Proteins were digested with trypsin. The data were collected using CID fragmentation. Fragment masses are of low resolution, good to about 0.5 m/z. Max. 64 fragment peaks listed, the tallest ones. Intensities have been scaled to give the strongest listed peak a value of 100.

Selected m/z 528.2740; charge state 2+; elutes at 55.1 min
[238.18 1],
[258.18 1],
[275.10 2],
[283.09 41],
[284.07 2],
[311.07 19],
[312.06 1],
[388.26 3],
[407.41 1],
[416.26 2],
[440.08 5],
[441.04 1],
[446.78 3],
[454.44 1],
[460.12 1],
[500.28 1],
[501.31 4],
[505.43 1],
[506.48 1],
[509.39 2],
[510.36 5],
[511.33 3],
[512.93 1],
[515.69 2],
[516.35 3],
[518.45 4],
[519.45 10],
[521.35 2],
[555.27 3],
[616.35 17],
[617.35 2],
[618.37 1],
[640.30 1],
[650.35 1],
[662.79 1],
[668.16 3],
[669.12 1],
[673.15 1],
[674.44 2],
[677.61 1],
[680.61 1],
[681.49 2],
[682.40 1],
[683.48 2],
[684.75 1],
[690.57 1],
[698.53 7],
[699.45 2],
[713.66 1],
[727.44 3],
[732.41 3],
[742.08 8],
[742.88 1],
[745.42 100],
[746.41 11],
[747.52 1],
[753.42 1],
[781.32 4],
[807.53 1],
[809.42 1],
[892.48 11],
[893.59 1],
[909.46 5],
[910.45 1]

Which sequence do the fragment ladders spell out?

At charge 2+, a precursor m/z of 528.2740 gives a neutral mass of 1054.533 Da.

Reading from the C-terminal end, the y series starts at water plus a proton (19.018):
y2 275.10: +256.08 = maybe K/Q + K/Q
y3 388.26: +113.16 = L/I
y4 501.31: +113.05 = L/I
y5 616.35: +115.04 = D
y6 745.42: +129.07 = E
y7 892.48: +147.06 = F
MH+ exceeds the last y ion by 163.06, corresponding to Y

Beginning at a proton (1.007), read the b ions from the N-terminus:
b2 311.07: +310.06 = possibly F + Y, or M(+15.99) + Y
b3 440.08: +129.01 = E
b4 555.27: +115.19 = D
b5 668.16: +112.89 = L/I
b6 781.32: +113.16 = L/I
b7 909.46: +128.14 = K/Q
Remainder from the last b ion to MH+ minus water: 128.07 = K/Q

Match: YFEDLIQK, calculated mass 1054.534 Da. Caveat: nothing in these steps tells L from I or K from Q.

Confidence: near certain
Identified fragments:
275.10 → y2
283.09 → a2
311.07 → b2
388.26 → y3
440.08 → b3
441.04 → b3 isotope
446.78 → y7(2+)
501.31 → y4
519.45 → precursor-H2O(2+)
555.27 → b4
616.35 → y5
617.35 → y5 isotope
668.16 → b5
669.12 → b5 isotope
727.44 → y6-H2O
745.42 → y6
746.41 → y6 isotope
781.32 → b6
892.48 → y7
893.59 → y7 isotope
909.46 → b7
910.45 → b7 isotope